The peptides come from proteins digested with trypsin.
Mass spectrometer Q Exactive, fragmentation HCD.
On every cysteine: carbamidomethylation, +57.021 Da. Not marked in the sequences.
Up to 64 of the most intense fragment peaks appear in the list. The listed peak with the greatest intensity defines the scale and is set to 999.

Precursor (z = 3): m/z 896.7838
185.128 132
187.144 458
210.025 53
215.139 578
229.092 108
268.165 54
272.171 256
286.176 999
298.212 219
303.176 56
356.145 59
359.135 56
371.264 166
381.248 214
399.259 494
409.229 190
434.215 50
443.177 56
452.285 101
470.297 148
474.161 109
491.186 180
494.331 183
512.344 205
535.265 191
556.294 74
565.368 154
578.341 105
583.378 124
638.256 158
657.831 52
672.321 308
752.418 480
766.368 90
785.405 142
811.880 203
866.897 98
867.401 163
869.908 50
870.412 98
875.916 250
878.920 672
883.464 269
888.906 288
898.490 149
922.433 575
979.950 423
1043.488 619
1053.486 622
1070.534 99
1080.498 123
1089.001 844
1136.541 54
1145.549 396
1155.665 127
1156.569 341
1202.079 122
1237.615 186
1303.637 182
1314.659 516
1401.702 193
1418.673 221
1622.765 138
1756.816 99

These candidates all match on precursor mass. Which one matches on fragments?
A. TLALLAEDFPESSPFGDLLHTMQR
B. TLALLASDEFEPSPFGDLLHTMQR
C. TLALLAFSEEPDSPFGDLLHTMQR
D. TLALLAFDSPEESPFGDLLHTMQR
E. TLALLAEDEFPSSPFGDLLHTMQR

D

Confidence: 0.99
Assigned peaks:
| m/z | ion |
|---|---|
| 303.176 | y2 |
| 434.215 | y3 |
| 535.265 | y4 |
| 672.321 | y5 |
| 785.405 | y6 |
| 898.490 | y7 |
| 1070.534 | y9 |
| 1314.659 | y11 |
| 657.831 | y11++ |
| 1401.702 | y12 |
| 1756.816 | y15 |
| 878.920 | y15++ |
| 922.433 | y16++ |
| 979.950 | y17++ |
| 1053.486 | y18++ |
| 1089.001 | y19++ |
| 1145.549 | y20++ |
| 1202.079 | y21++ |
| 1237.615 | y22++ |
| 215.139 | b2 |
| 286.176 | b3 |
| 399.259 | b4 |
| 512.344 | b5 |
| 583.378 | b6 |
| 869.908 | y15-H2O++ |
| 870.412 | y15-NH3++ |
| 1080.498 | y19-NH3++ |
| 1136.541 | y20-H2O++ |
| 268.165 | b3-H2O |
| 381.248 | b4-H2O |
| 494.331 | b5-H2O |
| 565.368 | b6-H2O |
| 187.144 | a2 |
| 371.264 | a4 |
| 185.128 | internal-LA |
| 298.212 | internal-LAL |
| 356.145 | internal-PEE |
| 443.177 | internal-SPEE |